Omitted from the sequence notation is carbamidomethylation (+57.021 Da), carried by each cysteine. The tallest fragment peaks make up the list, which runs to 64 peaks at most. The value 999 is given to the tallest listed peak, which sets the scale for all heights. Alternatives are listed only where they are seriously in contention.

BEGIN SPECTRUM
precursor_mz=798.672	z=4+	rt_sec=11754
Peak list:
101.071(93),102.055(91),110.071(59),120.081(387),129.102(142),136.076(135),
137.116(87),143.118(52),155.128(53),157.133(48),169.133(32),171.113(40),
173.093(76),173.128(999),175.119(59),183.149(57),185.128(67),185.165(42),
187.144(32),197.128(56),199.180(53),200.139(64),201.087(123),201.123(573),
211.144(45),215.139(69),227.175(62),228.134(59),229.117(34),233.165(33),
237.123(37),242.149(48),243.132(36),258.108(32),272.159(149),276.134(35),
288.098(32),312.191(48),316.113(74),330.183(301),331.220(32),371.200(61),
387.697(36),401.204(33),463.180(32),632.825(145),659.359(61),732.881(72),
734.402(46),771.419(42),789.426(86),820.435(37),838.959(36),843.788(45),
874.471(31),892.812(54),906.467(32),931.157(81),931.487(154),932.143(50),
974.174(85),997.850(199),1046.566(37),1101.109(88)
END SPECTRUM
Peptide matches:
* SLAEDFAEQPIKDAVITVPVFFN[+0.9840]QAERR (confidence 0.98)
Mods: deamidation on N23
Formula: C144H223N37O45
Calculated monoisotopic mass: 3190.6299 Da
Backbone bonds with an ion: 15 of 27
Peak identities: a(2) 173.128; b(2) 201.123; Imm-F 120.081; y(5)^2 330.183; y(26)^3 997.850; y(24)^3 M+1 931.487; b(3) 272.159; y(10)^2 632.825; AE internal 201.087; Imm-Q 101.071; Imm-E 102.055; y(19)^2 1101.109; y(13)^2 789.426; y(25)^3 974.174; y(24)^3 931.157; AE-28 internal 173.093; AED internal 316.113; y(12)^2 732.881; IT internal 215.139; LA internal 185.128; y(5) 659.359; y(1) 175.119; PI-28 internal 183.149; VP internal 197.128; y(23)^3 892.812; AV-28 internal 143.118; LA-28 internal 157.133; y(19)^3 734.402; PI internal 211.144; y(22)^3 843.788; AV internal 171.113; y(14)^2 838.959; y(6)^2 387.697; b(4) 401.204; y(2) 331.220; EQ internal 258.108; IT-28 internal 187.144; AEDF internal 463.180; b(17)-17^2 906.467; VP-28 internal 169.133; y(15)^2 874.471

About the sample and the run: Material from Homo sapiens was analysed. Sample details: material: prostate tissue (FFPE radical prostatectomy); extract: whole cell protein extract, SAX fractionated; method: Super-SILAC spike-in reference, Q Exactive. Proteins were cut into peptides with trypsin. Dissociation method: HCD.